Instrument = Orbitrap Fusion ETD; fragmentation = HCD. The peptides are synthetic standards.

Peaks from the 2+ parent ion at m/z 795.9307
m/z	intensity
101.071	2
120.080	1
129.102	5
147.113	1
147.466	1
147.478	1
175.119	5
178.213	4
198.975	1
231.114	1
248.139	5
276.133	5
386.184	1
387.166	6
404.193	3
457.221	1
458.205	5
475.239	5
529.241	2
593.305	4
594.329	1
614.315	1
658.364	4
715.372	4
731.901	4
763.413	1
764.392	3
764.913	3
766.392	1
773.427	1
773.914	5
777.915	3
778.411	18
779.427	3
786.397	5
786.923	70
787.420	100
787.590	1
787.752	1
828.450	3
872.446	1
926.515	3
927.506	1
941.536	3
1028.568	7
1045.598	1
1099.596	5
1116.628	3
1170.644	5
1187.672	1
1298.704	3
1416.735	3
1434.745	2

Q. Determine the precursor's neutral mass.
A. 1589.847 Da, i.e. (m/z − 1.00728) × 2.

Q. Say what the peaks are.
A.
| m/z | ion |
|---|---|
| 101.071 | a1 |
| 120.080 | imm F |
| 175.119 | y1 |
| 248.139 | a2 |
| 276.133 | b2 |
| 386.184 | b3-H2O |
| 387.166 | b3-NH3 |
| 404.193 | b3 |
| 457.221 | b4-H2O |
| 458.205 | b4-NH3 |
| 475.239 | b4 |
| 529.241 | b5-NH3 |
| 594.329 | y11++ |
| 614.315 | y5-NH3 |
| 658.364 | y12++ |
| 715.372 | y6-NH3 |
| 731.901 | y13++ |
| 786.923 | parent-H2O++ |
| 787.420 | parent-NH3++ |
| 828.450 | y7-NH3 |
| 941.536 | y8-NH3 |
| 1028.568 | y9-NH3 |
| 1045.598 | y9 |
| 1099.596 | b10-NH3 |
| 1116.628 | b10 |
| 1170.644 | y11-NH3 |
| 1187.672 | y11 |
| 1298.704 | y12-NH3 |
| 1416.735 | b13 |

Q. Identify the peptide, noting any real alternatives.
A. QFQAASLLTRGWGR
Estimated probability: 99%

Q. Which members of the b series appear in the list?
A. b2, b3, b4, b10 and b13.